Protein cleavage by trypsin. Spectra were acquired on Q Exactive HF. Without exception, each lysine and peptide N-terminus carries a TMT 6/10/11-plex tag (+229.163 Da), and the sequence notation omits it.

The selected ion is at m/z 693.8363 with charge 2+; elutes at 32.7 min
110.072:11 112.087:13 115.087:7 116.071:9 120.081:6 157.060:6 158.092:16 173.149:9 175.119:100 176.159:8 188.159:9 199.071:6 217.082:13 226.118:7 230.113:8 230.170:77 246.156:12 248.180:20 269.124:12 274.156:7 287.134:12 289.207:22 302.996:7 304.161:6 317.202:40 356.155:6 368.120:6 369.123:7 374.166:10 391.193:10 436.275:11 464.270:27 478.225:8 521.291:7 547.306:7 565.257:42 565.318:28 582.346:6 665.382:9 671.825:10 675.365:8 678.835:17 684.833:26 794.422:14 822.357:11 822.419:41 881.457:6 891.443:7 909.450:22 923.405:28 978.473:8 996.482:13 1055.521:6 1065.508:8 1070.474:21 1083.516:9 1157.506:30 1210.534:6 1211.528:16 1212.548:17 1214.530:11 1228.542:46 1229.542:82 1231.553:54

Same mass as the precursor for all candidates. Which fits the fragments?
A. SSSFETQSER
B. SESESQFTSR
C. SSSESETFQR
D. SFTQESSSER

Option D. The matched b and y ions number 8 for A, 4 for B, 4 for C and 16 for D.

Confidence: very strong
Peak annotations: 175.119 [y1]; 304.161 [y2]; 391.193 [y3]; 478.225 [y4]; 565.257 [y5]; 822.357 [y7]; 923.405 [y8]; 1070.474 [y9]; 317.202 [b1]; 464.270 [b2]; 565.318 [b3]; 822.419 [b5]; 909.450 [b6]; 996.482 [b7]; 1083.516 [b8]; 1212.548 [b9]; 158.092 [y1-NH3]; 287.134 [y2-NH3]; 374.166 [y3-NH3]; 547.306 [b3-H2O]; 675.365 [b4-H2O]; 891.443 [b6-H2O]; 978.473 [b7-H2O]; 1065.508 [b8-H2O]; 289.207 [a1]; 436.275 [a2]; 794.422 [a5]; 881.457 [a6]; 1055.521 [a8]; 684.833 [precursor-H2O^2+]; 199.071 [internal ES-H2O]; 217.082 [internal ES]; 230.113 [internal TQ]; 112.087 [imm(R-NH3)]; 120.081 [imm(F)]; 230.170 [intact tag]